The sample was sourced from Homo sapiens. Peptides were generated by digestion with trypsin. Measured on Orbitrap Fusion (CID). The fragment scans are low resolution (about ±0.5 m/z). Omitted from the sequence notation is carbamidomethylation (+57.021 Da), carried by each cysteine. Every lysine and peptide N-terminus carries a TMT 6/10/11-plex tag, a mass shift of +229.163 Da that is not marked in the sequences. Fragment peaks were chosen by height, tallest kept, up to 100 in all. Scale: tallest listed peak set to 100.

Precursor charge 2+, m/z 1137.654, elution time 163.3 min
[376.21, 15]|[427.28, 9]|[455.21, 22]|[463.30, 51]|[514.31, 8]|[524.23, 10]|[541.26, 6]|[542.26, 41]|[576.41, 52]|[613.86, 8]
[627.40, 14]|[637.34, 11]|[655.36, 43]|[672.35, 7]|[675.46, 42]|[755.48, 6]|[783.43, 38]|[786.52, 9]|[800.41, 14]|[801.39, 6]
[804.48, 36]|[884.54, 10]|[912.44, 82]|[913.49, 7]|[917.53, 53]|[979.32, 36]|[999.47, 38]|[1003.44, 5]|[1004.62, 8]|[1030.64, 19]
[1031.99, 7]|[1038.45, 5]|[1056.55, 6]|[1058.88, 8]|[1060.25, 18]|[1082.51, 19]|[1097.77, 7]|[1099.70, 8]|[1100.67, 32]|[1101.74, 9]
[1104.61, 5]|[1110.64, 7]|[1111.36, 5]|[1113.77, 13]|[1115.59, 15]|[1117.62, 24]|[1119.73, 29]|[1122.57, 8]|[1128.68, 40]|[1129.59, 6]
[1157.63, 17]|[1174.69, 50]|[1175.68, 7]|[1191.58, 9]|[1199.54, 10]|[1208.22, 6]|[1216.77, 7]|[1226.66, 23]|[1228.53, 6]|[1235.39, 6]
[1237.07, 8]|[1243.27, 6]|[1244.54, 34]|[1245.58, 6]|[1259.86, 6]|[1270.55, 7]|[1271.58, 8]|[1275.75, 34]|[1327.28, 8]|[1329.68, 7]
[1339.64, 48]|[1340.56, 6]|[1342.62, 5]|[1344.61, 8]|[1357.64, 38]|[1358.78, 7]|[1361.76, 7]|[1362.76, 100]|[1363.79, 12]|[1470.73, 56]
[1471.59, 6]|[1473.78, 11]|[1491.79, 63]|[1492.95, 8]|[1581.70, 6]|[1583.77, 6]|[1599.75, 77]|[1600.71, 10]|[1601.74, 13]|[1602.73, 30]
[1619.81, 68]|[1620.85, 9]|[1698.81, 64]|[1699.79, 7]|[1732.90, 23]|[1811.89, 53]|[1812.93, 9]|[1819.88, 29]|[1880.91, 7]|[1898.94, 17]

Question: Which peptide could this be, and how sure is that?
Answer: PQSIQESTGSIIEVLSK
Conf.: confident, 99%

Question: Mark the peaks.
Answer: 1362.76 y(11) | 912.44 b(6) | 1599.75 b(13) | 1619.81 y(13) | 1698.81 b(14) | 1491.79 y(12) | 1470.73 b(12) | 1811.89 b(15) | 917.53 y(6) | 576.41 y(3) | 463.30 y(2) | 1174.69 y(9) | 1339.64 b(11)-H2O | 655.36 b(4) | 675.46 y(4) | 542.26 b(3) | 1128.68 prec-H2O^2 | 1357.64 b(11) | 783.43 b(5) | 999.47 b(7) | 804.48 y(5) | 1244.54 b(10) | 1275.75 y(10) | 1100.67 b(8) or y(8)-NH3 | 1602.73 y(13)-NH3 | 1819.88 y(15) | 1117.62 y(8) | 1732.90 y(14) | 1226.66 b(10)-H2O | 455.21 b(2) | 1082.51 b(8)-H2O | 1030.64 y(7) | 1157.63 b(9) or y(9)-NH3 | 1898.94 b(16) | 376.21 y(1) | 627.40 a(4) | 1601.74 y(13)-H2O | 1363.79 y(11) M+1 | 637.34 b(4)-H2O | 1473.78 y(12)-H2O | 524.23 b(3)-H2O | 884.54 a(6) | 1600.71 b(13) M+1 | 1812.93 b(15) M+1 | 786.52 y(5)-H2O | 1620.85 y(13) M+1 | 427.28 a(2) | 1099.70 y(8)-H2O | 1492.95 y(12) M+1 | 514.31 a(3) | 1175.68 y(9) M+1 | 1699.79 b(14) M+1 | 913.49 b(6) M+1 | 1880.91 b(16)-H2O | 1329.68 a(11) | 1358.78 b(11) M+1 | 1581.70 b(13)-H2O | 1245.58 b(10) M+1 | 1471.59 b(12) M+1 | 755.48 a(5)

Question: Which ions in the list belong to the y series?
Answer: y1, y2, y3, y4, y5, y6, y7, y8, y9, y10, y11, y12, y13, y14 and y15.